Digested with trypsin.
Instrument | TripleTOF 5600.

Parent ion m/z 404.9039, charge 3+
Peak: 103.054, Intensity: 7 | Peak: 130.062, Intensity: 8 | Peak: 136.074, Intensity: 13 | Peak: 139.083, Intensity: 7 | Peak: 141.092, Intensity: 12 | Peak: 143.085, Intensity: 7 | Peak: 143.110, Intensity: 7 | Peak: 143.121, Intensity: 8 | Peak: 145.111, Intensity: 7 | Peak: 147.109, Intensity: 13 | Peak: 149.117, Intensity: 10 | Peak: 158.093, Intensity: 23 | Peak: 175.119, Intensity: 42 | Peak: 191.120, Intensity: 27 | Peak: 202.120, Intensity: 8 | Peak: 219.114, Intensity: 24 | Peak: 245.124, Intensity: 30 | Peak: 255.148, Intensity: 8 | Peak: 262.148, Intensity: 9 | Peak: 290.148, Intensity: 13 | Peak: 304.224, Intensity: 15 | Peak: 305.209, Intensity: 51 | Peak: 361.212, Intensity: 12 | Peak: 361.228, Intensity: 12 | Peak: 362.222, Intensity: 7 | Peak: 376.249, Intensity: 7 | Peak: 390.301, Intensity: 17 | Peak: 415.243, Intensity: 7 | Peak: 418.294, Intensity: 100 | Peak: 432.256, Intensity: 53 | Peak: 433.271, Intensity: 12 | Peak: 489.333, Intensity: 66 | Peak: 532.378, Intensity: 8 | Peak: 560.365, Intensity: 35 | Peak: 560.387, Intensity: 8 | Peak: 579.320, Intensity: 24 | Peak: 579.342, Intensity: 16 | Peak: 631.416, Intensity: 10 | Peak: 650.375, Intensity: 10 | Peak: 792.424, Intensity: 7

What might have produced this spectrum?
[+304.2054]-LTDFGLSR (fairly high, 85%)

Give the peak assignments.
y1-NH3 158.093; y1 175.119; y2-NH3 245.124; y2 262.148; cleaved tag 305.209; a1 390.301; b1 418.294; y4 432.256; y5 579.320

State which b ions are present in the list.
b1.